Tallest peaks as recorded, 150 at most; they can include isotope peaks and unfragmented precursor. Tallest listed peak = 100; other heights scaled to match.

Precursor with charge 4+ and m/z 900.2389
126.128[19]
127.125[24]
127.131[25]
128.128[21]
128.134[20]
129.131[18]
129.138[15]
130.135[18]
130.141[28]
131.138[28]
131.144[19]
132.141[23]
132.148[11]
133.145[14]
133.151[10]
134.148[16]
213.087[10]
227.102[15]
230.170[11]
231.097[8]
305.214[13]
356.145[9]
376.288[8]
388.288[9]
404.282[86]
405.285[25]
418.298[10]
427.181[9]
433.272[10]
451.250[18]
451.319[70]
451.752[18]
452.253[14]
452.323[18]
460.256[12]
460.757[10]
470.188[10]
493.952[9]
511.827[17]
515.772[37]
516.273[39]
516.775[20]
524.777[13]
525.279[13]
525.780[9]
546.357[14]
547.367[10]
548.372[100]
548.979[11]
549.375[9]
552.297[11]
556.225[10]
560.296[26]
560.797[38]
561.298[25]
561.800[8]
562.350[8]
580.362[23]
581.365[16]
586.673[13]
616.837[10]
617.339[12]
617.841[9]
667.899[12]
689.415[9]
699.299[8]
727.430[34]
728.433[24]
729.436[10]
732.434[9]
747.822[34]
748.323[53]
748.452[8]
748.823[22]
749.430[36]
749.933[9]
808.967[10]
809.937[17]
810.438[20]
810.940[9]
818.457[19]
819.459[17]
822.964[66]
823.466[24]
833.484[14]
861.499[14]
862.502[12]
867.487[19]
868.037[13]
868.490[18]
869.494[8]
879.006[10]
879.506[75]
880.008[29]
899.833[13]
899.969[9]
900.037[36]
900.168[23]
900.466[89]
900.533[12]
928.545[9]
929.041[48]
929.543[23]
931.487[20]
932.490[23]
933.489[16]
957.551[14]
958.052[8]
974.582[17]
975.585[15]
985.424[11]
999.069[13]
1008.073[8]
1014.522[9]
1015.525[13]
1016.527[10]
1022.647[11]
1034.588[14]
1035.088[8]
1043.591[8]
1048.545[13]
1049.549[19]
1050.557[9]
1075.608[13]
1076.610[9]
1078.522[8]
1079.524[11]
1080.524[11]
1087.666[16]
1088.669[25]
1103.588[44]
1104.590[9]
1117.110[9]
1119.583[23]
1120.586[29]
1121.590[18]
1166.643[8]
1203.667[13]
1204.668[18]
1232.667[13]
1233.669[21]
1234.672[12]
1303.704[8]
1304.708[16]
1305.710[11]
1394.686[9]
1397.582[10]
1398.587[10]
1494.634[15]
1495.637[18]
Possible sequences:
#1 [TMTpro]-LGK[TMTpro]DPNTYFIVGTAM[Oxidation]VYPEEAEPK[TMTpro], 99%
Mods: a TMTpro tag on the N-terminus, a TMTpro tag on K3, oxidation on M15 and a TMTpro tag on K24
Calculated monoisotopic mass: 3596.9258 Da
Precursor error: +0.2 ppm
Matched intensity: 38%
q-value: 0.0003
From protein: DNA damage-binding protein 1 (DDB1, Q16531)
Protein positions: 821-844
Organism: Homo sapiens
Peak annotations: 126.13 -> reporter; 127.13 -> reporter; 127.13 -> reporter; 128.13 -> reporter; 128.13 -> reporter; 129.13 -> reporter; 129.14 -> reporter; 130.14 -> reporter; 130.14 -> reporter; 131.14 -> reporter; 131.14 -> reporter; 132.14 -> reporter; 132.15 -> reporter; 133.15 -> reporter; 133.15 -> reporter; 134.15 -> reporter; 305.21 -> whole tag; 356.15 -> internal-PEE; 418.30 -> b1; 427.18 -> internal-PEEA; 451.32 -> y1; 452.32 -> y1+i; 511.83 -> b4(2+); 548.37 -> y2; 549.38 -> y2+i; 552.30 -> y7(2+); 556.23 -> internal-PEEAE; 667.90 -> b7(2+); 748.45 -> y4; 749.43 -> b8(2+); 749.93 -> b8(2+)+i; 822.96 -> b9(2+); 823.47 -> b9(2+)+i; 879.51 -> b10(2+); 880.01 -> b10(2+)+i; 929.04 -> b11(2+); 929.54 -> b11(2+)+i; 957.55 -> b12(2+); 958.05 -> b12(2+)+i; 999.07 -> b13-18(2+); 1008.07 -> b13(2+); 1022.65 -> b4; 1034.59 -> b14-18(2+); 1035.09 -> b14-18(2+)+i; 1043.59 -> b14(2+); 1103.59 -> y7; 1104.59 -> y7+i; 1117.11 -> b15(2+); 1166.64 -> b16(2+)
Further peaks fit a co-eluting peptide: [TMTpro]-VPSTETEALASNLM[Oxidation]GM[Oxidation]FEK[TMTpro] (3+), giving 580.36 -> y2; 689.42 -> b4; 727.43 -> y3; 818.46 -> b5; 931.49 -> y5; 1048.55 -> b7; 1078.52 -> y6; 1119.58 -> b8; 1232.67 -> b9; 1303.70 -> b10

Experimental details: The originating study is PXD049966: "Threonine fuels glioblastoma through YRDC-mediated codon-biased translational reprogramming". Derived from Homo sapiens. The sample: strain: GSC456; material: glioblastoma stem cells; health: glioblastoma; fraction: 04. Proteins were digested with trypsin. Run on Orbitrap Fusion Lumos, fragmented with HCD.